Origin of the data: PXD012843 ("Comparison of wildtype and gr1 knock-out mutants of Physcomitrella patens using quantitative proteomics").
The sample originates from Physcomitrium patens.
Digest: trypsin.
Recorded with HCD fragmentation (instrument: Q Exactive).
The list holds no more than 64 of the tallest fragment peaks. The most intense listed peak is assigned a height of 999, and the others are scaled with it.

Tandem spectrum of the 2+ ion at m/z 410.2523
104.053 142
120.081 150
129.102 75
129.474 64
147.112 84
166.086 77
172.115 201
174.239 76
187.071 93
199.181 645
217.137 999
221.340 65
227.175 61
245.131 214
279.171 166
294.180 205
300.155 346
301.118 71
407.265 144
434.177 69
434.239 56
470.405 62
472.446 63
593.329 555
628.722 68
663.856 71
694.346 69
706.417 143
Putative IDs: {"LIGELFK": 0.98}
Backbone bonds with an ion: 5 of 6; Observed mass: 818.490 Da; Order not fixed by the main ion series: G3-E4
Matched peaks: 147.112 y_1; 294.180 y_2; 407.265 y_3; 593.329 y_5; 706.417 y_6; 227.175 b_2; 129.102 y_1-H2O; 199.181 a_2; 300.155 internal IGE; 120.081 F immonium